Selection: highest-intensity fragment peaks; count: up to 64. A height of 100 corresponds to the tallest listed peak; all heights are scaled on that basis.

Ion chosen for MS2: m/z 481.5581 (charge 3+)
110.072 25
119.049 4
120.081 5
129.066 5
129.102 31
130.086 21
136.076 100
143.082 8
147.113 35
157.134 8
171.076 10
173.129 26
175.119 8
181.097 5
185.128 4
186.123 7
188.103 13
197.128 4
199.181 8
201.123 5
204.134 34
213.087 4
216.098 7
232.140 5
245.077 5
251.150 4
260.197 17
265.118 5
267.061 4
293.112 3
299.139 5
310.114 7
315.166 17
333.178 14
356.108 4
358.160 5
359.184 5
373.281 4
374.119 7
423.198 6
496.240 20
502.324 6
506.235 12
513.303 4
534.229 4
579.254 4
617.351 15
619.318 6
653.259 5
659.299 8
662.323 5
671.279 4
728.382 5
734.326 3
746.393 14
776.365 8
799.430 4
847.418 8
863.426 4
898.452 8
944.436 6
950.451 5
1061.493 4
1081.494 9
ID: M(+15.99)TIHGDLYYEGK [firm]
Mods: oxidation on M1 | Molecular formula: C64H95N15O21S | Explained intensity: 54% | Bonds covered: 8 of 11 | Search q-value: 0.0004 | Stretches of unproven order: M1-I3, G5-D6
Identified fragments:
110.072 25 imm(H)
119.049 4 none
120.081 5 none
129.066 5 none
129.102 31 y1-H2O
130.086 21 y1-NH3
136.076 100 imm(Y)
143.082 8 none
147.113 35 y1
157.134 8 none
171.076 10 none
173.129 26 none
175.119 8 none
181.097 5 none
185.128 4 none
186.123 7 y2-H2O
188.103 13 none
197.128 4 none
199.181 8 none
201.123 5 none
204.134 34 y2
213.087 4 none
216.098 7 none
232.140 5 none
245.077 5 none
251.150 4 internal-IH
260.197 17 none
265.118 5 internal-YE-CO
267.061 4 none
293.112 3 internal-YE
299.139 5 none
310.114 7 internal-HGD
315.166 17 y3-H2O
333.178 14 y3
356.108 4 none
358.160 5 none
359.184 5 none
373.281 4 none
374.119 7 none
423.198 6 internal-IHGD
496.240 20 y4
502.324 6 none
506.235 12 none
513.303 4 none
534.229 4 none
579.254 4 none
617.351 15 none
619.318 6 none
653.259 5 none
659.299 8 y5
662.323 5 none
671.279 4 b6
728.382 5 none
734.326 3 none
746.393 14 none
776.365 8 none
799.430 4 none
847.418 8 none
863.426 4 none
898.452 8 none
944.436 6 y8
950.451 5 none
1061.493 4 none
1081.494 9 y9

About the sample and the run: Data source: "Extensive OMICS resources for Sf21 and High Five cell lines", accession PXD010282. Species in the dataset: Spodoptera frugiperda and Trichoplusia ni. Conditions of this sample: strain: Sf21; material: cells; extract: tryptic peptides, high pH reversed-phase prefractionated; method: MaxQuant Andromeda peak list, HCD FTMS. Digested with trypsin. Where isotope peaks gave a fragment's charge, it was converted to its singly charged m/z.